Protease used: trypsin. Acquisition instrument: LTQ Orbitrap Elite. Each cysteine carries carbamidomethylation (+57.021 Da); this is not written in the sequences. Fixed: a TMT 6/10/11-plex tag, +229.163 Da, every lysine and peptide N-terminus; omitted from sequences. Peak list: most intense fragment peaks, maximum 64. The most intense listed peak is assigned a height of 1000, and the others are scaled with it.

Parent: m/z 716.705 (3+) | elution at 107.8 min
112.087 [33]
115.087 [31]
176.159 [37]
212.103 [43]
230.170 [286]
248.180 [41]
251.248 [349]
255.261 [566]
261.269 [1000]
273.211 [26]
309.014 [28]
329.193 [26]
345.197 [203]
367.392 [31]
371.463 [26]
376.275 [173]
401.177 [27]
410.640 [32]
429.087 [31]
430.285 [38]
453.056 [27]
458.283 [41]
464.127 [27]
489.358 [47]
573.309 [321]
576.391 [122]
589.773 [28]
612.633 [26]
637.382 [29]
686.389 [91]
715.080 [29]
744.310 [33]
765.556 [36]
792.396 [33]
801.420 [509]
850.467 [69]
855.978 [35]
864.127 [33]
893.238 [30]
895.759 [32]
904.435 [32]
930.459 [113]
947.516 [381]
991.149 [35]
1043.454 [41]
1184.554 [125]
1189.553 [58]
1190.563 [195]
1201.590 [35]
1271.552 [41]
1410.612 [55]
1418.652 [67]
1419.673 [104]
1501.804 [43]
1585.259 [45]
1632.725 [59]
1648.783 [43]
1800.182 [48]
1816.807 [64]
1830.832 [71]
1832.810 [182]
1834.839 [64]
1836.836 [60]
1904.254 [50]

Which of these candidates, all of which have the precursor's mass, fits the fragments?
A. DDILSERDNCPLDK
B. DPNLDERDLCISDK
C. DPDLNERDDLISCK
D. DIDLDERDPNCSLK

The answer is D.

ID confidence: 99%
Fragment assignments: 376.275 [y1] | 489.358 [y2] | 576.391 [y3] | 850.467 [y5] | 947.516 [y6] | 345.197 [b1] | 458.283 [b2] | 573.309 [b3] | 686.389 [b4] | 801.420 [b5] | 930.459 [b6] | 1201.590 [b8] | 1184.554 [b8-NH3] | 430.285 [a2] | 401.177 [int DER] | 112.087 [imm. R-NH3] | 230.170 [tag ion]